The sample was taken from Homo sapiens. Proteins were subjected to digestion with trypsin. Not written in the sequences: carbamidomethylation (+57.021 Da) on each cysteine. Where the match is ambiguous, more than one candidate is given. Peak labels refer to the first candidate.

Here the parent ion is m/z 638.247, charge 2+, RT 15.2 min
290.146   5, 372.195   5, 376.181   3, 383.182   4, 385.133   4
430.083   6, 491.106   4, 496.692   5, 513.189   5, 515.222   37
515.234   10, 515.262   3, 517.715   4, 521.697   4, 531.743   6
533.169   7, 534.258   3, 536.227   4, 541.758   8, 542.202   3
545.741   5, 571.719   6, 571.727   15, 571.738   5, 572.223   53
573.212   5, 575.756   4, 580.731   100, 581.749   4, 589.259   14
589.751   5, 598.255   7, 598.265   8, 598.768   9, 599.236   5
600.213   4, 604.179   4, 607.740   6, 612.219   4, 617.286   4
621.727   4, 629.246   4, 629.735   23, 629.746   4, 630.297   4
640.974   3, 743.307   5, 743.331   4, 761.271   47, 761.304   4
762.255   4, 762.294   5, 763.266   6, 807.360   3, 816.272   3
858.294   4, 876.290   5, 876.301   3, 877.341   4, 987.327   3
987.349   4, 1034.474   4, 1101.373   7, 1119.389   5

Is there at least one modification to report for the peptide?
Yes, it is modified: phosphorylation on Y7.

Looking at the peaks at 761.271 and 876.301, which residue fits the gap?
The residue mass of aspartate (D) is 115.027, which matches the gap of 115.030.

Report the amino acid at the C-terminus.
Arginine, i.e. R.

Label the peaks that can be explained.
290.146 [y(2) +DR], 533.169 [y(3) +Y[+79.9663]], 761.271 [y(5) +PM], 876.301 [y(6) +D], 580.731 [y(8)++ +QR], 515.222 [b(4)], 743.307 [b(6) +PM], 1101.373 [b(8) +Y[+79.9663]D], 858.294 [y(6)-H2O], 571.727 [y(8)-H2O++], 572.223 [y(8)-NH3++], 372.195 [a(3)], 589.259 [precursor-H3PO4++], 629.246 [precursor-H2O++], 629.735 [precursor-NH3++], 629.746 [precursor-H2O++ isotope]

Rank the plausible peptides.
DQRDPMY[+79.9663]DR (prob. 99%)